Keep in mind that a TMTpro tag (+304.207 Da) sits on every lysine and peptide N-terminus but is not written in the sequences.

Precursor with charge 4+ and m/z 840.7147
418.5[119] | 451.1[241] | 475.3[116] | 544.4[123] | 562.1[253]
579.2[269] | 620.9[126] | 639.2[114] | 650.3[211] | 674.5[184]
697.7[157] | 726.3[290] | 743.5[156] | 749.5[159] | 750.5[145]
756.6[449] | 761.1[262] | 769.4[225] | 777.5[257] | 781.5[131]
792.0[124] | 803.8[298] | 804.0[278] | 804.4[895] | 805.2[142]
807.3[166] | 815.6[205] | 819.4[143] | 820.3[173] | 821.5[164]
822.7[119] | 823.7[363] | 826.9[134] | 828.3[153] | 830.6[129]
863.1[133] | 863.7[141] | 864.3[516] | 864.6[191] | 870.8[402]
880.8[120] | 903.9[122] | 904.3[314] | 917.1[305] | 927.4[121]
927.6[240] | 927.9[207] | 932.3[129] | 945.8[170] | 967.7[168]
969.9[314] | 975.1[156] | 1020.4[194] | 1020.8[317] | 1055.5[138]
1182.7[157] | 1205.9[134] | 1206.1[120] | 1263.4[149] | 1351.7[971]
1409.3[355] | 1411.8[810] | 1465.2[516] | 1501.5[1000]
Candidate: N[+0.9840]GFIQSLKDDPSQSANVLGEAQK (prob. 60%)
Neutral mass: 3358.830 Da
Annotated peaks: y1 451.1, y6²⁺ 475.3, y2-NH3 562.1, y2 579.2, y3 650.3, b8²⁺ 749.5, y5-NH3 819.4, b10²⁺ 864.3, b11-H2O²⁺ 903.9, y15²⁺ or y6-NH3 932.3, b13²⁺ 1020.8, b17²⁺ 1205.9

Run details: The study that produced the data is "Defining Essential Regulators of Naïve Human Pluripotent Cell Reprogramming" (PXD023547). The sample analysed here came from Homo sapiens. Dual cross-linking (DSG, formaldehyde), feeder depletion, nuclear chromatin sonication, anti-PCGF3+5 immunoprecipitation, on-bead trypsin digestion, TMT 16-plex labelling (qPLEX-RIME), Orbitrap Fusion Lumos LC-MS/MS; processed in Proteome Discoverer. Experimental condition: material: pluripotent stem cell chromatin; extract: anti-PCGF3+5 chromatin immunoprecipitation (RIME). The digestion used trypsin. Recorded with CID fragmentation (instrument: Orbitrap Fusion Lumos). Fragment m/z values are accurate only to about 0.5.